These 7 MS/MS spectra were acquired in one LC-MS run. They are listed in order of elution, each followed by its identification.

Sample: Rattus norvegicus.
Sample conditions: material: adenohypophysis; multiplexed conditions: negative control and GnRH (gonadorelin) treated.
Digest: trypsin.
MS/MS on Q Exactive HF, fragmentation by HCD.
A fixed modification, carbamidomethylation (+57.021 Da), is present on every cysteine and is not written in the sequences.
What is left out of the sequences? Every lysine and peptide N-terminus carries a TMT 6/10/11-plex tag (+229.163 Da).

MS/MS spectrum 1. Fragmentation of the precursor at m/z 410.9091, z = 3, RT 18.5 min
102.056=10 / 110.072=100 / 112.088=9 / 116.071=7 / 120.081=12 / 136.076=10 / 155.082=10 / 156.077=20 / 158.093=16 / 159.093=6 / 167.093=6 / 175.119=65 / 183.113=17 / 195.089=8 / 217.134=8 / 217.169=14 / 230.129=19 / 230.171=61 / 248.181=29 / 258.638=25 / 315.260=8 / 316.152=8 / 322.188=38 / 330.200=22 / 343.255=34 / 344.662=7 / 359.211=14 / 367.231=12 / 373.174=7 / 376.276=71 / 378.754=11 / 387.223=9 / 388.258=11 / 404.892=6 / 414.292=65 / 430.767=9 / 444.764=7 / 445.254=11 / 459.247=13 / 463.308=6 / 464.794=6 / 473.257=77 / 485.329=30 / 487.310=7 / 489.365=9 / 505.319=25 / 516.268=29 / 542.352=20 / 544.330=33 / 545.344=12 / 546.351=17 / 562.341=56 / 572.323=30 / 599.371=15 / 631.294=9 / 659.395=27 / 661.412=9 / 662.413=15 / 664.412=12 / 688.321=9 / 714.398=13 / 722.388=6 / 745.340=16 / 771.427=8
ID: ENVPGEK
Confidence: high, 98%
Precursor mass error: +2.7 ppm
Cleavages seen: 6 of 6
Residues whose order the peaks leave open: none
What each peak is: Imm-E 102.056, tag ion 230.171, y4^2 330.200, b1 359.211, y1 376.276, b2 473.257, y2-H2O 487.310, y2 505.319, a3 544.330, y3 562.341, b3 572.323, y4 659.395

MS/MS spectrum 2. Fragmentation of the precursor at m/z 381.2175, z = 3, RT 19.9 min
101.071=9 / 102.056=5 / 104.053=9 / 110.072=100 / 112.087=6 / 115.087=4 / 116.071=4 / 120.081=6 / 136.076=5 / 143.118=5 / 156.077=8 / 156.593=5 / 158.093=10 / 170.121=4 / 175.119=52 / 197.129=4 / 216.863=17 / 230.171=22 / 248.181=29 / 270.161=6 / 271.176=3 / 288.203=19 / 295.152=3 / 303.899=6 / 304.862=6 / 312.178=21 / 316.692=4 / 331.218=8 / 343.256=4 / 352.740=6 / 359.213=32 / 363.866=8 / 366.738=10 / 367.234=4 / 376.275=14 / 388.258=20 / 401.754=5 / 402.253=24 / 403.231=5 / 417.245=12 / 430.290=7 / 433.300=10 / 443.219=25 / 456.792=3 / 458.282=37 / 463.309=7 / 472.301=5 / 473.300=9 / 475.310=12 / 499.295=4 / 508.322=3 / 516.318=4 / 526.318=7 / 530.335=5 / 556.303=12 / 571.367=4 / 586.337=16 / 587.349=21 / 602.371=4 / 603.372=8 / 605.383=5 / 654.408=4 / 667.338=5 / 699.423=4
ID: EVQLMHR
Confidence: high, 99%
Precursor mass error: +2.6 ppm
Cleavages seen: 6 of 6
Residues whose order the peaks leave open: none
What each peak is: Imm-Q 101.071, Imm-E 102.056, Imm-M 104.053, Imm-H 110.072, Imm-R-NH3 112.087, y2^2 156.593, y1-NH3 158.093, y1 175.119, tag ion 230.171, y2-NH3 295.152, y2 312.178, a1 331.218, b1 359.213, a2 430.290, y3 443.219, b2 458.282, y4 556.303, b3 586.337, y5-NH3 667.338, b4 699.423

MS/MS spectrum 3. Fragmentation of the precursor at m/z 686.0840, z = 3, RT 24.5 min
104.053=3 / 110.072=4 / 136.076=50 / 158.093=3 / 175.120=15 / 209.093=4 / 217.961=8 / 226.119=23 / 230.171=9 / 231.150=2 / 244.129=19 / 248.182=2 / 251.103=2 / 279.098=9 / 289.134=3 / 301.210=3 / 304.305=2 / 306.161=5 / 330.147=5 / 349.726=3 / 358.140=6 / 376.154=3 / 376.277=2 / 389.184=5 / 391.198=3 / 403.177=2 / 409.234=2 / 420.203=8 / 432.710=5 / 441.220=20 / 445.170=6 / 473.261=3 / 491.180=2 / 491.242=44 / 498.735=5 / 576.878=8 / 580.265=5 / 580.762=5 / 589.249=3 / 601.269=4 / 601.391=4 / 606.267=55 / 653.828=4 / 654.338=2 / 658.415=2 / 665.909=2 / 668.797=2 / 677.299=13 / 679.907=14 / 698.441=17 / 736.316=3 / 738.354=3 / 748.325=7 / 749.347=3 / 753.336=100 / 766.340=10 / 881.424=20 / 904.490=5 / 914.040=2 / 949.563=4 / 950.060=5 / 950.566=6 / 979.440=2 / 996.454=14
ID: AASSISSAPKPPAGK
Confidence: fairly high, 90%
Precursor mass error: +0.2 ppm
Cleavages seen: 5 of 14
Residues whose order the peaks leave open: A2-A8, P9-K10, P12-G14
What each peak is: tag ion 230.171, b1 301.210, y5^2 349.726, y1 376.277, y7^2 576.878, y4 601.391, b10^2 679.907, y5 698.441, b8 904.490

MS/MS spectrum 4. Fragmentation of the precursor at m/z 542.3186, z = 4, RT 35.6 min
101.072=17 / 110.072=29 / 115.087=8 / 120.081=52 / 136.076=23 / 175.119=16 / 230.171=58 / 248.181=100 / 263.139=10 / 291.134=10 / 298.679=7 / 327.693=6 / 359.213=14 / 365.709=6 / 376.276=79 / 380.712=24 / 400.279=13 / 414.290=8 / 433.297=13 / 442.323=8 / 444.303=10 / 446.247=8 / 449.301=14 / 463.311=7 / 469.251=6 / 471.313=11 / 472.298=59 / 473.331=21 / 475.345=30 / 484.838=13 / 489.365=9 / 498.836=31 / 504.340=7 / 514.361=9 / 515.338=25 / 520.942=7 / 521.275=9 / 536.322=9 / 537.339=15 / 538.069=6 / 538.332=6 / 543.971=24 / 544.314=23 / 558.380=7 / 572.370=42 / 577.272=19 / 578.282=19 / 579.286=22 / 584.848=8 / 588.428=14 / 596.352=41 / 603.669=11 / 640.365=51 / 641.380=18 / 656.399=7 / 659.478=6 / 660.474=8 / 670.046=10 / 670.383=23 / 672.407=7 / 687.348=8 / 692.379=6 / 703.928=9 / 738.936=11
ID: KPGVGVFPSQDPVQPR
Confidence: fairly high, 90%
Precursor mass error: +4.2 ppm
Cleavages seen: 5 of 15
Residues whose order the peaks leave open: K1-G5, P8-D11, P12-P15
What each peak is: Imm-Q 101.072, Imm-F 120.081, y1 175.119, tag ion 230.171, y5^2 298.679, b5^2 449.301, b6^2 498.836, b7^2 572.370, y5 596.352

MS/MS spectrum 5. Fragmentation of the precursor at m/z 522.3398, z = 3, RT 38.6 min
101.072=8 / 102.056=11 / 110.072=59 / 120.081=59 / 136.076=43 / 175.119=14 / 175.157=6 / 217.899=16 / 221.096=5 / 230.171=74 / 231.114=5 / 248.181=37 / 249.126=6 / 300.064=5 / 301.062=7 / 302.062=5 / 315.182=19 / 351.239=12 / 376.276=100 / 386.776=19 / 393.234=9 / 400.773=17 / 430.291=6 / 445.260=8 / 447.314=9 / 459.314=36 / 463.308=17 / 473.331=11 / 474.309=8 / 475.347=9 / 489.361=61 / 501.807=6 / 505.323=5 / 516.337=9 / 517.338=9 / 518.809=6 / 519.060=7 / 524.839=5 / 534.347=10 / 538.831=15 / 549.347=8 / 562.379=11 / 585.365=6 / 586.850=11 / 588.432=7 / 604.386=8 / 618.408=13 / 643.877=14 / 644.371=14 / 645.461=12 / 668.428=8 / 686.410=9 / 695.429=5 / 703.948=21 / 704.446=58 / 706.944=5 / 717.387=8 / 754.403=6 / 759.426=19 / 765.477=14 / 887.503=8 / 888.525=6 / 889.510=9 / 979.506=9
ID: KNVFELK
Confidence: high, 98%
Precursor mass error: +1.2 ppm
Cleavages seen: 5 of 6
Residues whose order the peaks leave open: K1-N2
What each peak is: Imm-E 102.056, Imm-F 120.081, tag ion 230.171, b2^2 351.239, y1 376.276, b3^2 400.773, b4^2 474.309, y2 489.361, precursor-H2O^3 516.337, b5^2 538.831, b6-NH3^2 586.850, y3 618.408, y4 765.477

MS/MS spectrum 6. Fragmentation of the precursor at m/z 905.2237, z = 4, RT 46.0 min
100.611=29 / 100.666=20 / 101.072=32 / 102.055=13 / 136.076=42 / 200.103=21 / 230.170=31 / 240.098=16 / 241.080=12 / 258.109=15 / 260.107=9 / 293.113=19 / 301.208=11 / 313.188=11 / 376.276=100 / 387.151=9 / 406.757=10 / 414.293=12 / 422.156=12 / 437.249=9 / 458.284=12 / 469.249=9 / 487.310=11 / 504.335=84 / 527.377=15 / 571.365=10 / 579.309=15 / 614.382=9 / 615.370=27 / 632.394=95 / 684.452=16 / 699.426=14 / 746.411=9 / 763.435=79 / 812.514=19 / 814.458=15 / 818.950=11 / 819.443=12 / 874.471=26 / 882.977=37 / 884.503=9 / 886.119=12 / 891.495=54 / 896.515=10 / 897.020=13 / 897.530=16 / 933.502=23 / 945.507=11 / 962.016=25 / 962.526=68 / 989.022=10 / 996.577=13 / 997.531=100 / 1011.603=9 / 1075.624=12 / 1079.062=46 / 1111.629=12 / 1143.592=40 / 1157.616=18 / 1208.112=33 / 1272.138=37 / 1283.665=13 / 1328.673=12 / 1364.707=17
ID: LDLLQAQQSTTHAQTGAYEEQLAQMQQK
Confidence: high, 99%
Precursor mass error: +2.6 ppm
Cleavages seen: 20 of 27
Residues whose order the peaks leave open: L1-D2, A6-Q7, Q8-A13
What each peak is: Imm-Q 101.072, Imm-E 102.055, Imm-Y 136.076, internal QA 200.103, tag ion 230.170, internal EQ-H2O 240.098, internal EQ 258.109, internal QM 260.107, internal YE 293.113, internal LQA 313.188, y1 376.276, internal EEQ 387.151, internal YEE 422.156, b2 458.284, y2-NH3 487.310, y2 504.335, b3 571.365, y3-H2O 614.382, y3-NH3 615.370, y3 632.394, b4 684.452, y4-NH3 746.411, y4 763.435, b5 812.514, b13^2 818.950, y5-NH3 874.471, b14^2 882.977, y5 891.495, b15^2 933.502, y6-NH3 945.507, b16^2 962.016, y6 962.526, b17-NH3^2 989.022, b17^2 997.531, b7 1011.603, y7 1075.624, b18^2 1079.062, b19^2 1143.592, b20^2 1208.112, b21^2 1272.138, b22^2 1328.673

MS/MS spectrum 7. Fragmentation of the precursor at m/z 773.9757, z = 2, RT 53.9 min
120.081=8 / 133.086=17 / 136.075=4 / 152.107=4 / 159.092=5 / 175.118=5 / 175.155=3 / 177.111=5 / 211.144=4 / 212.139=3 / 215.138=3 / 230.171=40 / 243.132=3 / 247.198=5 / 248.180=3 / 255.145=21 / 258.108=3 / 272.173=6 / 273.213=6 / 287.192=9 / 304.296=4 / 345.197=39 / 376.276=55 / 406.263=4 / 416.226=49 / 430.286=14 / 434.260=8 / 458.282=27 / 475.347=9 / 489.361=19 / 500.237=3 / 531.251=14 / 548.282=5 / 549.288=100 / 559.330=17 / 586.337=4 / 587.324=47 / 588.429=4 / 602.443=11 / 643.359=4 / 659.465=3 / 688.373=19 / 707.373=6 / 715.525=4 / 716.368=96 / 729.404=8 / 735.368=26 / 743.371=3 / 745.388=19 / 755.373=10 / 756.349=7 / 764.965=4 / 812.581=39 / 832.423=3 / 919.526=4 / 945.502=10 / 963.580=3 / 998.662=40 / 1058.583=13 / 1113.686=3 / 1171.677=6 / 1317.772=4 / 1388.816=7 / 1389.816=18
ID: GFDWPLLIK
Confidence: high, 99%
Precursor mass error: +2.8 ppm
Cleavages seen: 8 of 8
Residues whose order the peaks leave open: none
What each peak is: Imm-F 120.081, Imm-W 159.092, tag ion 230.171, b1 287.192, y1 376.276, a2 406.263, b2 434.260, y2 489.361, b3 549.288, y3 602.443, a4 707.373, y4 715.525, b4 735.368, precursor-H2O^2 764.965, y5 812.581, b5 832.423, b6 945.502, y6 998.662, b7 1058.583, y7 1113.686, b8 1171.677